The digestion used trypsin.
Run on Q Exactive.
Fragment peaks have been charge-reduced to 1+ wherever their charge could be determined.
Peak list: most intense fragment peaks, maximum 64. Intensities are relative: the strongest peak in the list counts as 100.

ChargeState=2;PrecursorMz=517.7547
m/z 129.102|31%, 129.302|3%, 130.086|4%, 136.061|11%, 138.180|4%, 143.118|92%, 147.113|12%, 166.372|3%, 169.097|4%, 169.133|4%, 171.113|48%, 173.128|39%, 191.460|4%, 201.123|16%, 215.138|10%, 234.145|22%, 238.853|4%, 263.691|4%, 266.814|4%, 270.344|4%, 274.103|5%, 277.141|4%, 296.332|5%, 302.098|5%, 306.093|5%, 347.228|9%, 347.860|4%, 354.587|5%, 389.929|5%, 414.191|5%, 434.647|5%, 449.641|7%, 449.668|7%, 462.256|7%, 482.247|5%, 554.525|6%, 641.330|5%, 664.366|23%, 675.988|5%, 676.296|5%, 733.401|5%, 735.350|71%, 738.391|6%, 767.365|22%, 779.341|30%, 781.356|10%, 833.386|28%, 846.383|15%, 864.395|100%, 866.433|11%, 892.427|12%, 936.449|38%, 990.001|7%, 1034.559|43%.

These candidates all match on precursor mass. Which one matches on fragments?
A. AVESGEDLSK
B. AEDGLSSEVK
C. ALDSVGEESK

A (AVESGEDLSK). How many b and y ions does each candidate match? 7 for A, 2 for B and 3 for C.

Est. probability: 99%
Matched peaks: 129.102 (y1-H2O), 130.086 (y1-NH3), 143.118 (a2), 147.113 (y1), 171.113 (b2), 173.128 (int(LS-CO)), 201.123 (int(LS)), 234.145 (y2), 274.103 (int(ESG)), 302.098 (int(GED)), 347.228 (y3), 462.256 (y4), 735.350 (y7), 846.383 (y8-H2O), 864.395 (y8)